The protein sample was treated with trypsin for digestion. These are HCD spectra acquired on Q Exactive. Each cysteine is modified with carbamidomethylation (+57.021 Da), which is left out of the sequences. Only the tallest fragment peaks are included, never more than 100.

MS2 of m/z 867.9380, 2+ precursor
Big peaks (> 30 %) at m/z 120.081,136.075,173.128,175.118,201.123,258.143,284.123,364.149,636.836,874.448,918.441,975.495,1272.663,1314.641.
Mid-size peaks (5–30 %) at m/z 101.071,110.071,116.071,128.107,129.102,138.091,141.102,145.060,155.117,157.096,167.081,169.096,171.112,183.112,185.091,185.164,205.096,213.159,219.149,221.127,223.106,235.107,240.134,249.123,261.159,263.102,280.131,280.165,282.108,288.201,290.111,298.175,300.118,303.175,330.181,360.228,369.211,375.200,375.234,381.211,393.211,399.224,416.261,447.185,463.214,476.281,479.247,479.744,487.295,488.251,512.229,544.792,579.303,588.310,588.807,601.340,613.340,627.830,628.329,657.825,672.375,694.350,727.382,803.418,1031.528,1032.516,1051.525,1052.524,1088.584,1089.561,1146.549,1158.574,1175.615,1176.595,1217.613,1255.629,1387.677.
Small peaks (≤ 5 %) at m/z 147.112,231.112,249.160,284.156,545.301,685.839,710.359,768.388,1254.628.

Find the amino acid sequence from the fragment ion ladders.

The precursor ion (m/z 867.9380, charge 2+) has a neutral mass of 1733.861 Da.

y series | from C-terminus | start H2O + H+ (19.018):
y1 175.118: +156.100 = R
y2 303.175: +128.057 = Q
y3 416.261: +113.086 = L/I
y4 487.295: +71.034 = A
y5 601.340: +114.045 = N
y6 672.375: +71.035 = A
y7 803.418: +131.043 = M
y8 918.441: +115.023 = D
y9 1031.528: +113.087 = L/I
y10 1146.549: +115.021 = D
y12 1314.641: +168.092 = perhaps A + P (order unknown)
The last y ion falls 420.23 short of MH+, which corresponds to a stretch that the mass alone does not identify

Reading from the N-terminal end, the b series starts at a proton (1.007):
b2 171.112: +170.105 = perhaps A + V, or G + L/I (order unknown)
b3 258.143: +87.031 = S

From b 258.143, y 1314.641 and the neutral mass: 163.09 = Y

These steps get as far as [170.105 Da]SY[168.092 Da]DLDMANALQR, leaving the gaps open. Any L could be I.

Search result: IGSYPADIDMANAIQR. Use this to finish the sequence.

Gap 170.105 -> IG (170.106)
Gap 168.092 -> PA (168.090)
Peptide mass: 1733.841 Da (calculated).

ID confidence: 0.90
Matched peaks: 101.071 -> immonium Q, 136.075 -> immonium Y, 171.112 -> b2+, 175.118 -> y1+, 240.134 -> b3-H2O+, 258.143 -> b3+, 284.123 -> int. PAD, 303.175 -> y2+, 416.261 -> y3+, 447.185 -> int. YPAD, 487.295 -> y4+, 512.229 -> int. PADID, 601.340 -> y5+, 657.825 -> y12++, 672.375 -> y6+, 803.418 -> y7+, 918.441 -> y8+, 1031.528 -> y9+, 1146.549 -> y10+, 1314.641 -> y12+